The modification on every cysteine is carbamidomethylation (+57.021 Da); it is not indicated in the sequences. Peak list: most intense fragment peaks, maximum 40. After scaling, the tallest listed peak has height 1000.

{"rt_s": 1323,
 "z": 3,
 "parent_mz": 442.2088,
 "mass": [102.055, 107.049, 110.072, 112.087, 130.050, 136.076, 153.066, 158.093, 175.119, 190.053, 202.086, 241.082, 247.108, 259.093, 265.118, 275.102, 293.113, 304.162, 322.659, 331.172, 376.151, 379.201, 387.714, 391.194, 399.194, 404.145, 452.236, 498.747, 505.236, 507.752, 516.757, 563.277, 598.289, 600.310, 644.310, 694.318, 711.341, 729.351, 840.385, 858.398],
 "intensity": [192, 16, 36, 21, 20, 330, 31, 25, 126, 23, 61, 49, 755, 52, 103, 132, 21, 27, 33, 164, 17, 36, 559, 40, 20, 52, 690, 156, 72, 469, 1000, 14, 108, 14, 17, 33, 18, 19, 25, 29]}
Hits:
1. EYEELRNSER (very strong)
Modified residues: none; Formula: C54H85N17O22; Calculated mass: 1323.6055 Da; Precursor error: -0.7 ppm; Matched intensity: 77%; Backbone bonds with an ion: 9 of 9; Source protein: Radial spoke head protein 3 homolog (RSPH3, Q86UC2); Position in protein: 348-357; Measured neutral mass: 1323.605 Da; Residues the ladder does not order: none
Ion assignments: a1 = 102.055; immonium R-NH3 = 112.087; immonium Y = 136.076; y1-NH3 = 158.093; y1 = 175.119; int EE-H2O = 241.082; int EE = 259.093; a2 = 265.118; b2-H2O = 275.102; b2 = 293.113; y2 = 304.162; y5-NH3 2+ = 322.659; y5 2+ = 331.172; y6-NH3 2+ = 379.201; y6 2+ = 387.714; y3 = 391.194; y9 3+ = 399.194; b3-H2O = 404.145; y7 2+ = 452.236; y4 = 505.236; y8-H2O 2+ = 507.752; y8 2+ = 516.757; y9 2+ = 598.289; y5-NH3 = 644.310

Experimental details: Sampled organism(s): Homo sapiens. Proteolysis: trypsin. Fragmentation used: HCD.